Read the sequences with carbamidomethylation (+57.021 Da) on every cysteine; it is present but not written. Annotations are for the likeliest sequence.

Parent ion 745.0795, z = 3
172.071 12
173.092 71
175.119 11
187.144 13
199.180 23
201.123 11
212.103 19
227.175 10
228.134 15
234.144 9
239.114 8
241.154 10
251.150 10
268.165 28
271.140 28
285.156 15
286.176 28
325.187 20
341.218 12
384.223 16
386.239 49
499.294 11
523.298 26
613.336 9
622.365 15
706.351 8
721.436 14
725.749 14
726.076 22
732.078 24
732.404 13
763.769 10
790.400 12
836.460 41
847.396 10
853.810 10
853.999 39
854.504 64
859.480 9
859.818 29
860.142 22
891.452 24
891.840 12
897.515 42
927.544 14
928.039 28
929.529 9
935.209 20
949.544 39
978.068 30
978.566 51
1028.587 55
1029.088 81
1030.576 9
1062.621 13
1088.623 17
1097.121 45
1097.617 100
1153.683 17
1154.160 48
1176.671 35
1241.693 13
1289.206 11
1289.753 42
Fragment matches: 386.239 y4+, 523.298 y5+ +H, 622.365 y6+ +V, 721.436 y7+ +V, 836.460 y8+ +D, 949.544 y9+ +L, 1062.621 y10+ +L, 1176.671 y11+ +N, 1289.753 y12+ +I, 173.092 b2+ +AT, 286.176 b3+ +I, 201.123 y2-NH3+, 268.165 b3-H2O+, 341.218 IIN internal
Sequences that fit: {"ATISNDGATIINLLDVVHPAAK": "99%"}
PTMs: none
Monoisotopic mass: 2232.2114 Da
Precursor mass error: +2.4 ppm
Intensity explained: 27%
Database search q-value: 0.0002
Precursor neutral mass: 2232.217 Da
Residues the ladder does not order: A1-T2, S4-I10, P19-K22

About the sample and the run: The protease used was trypsin. Acquisition details: instrument Q Exactive HF-X, fragmentation HCD.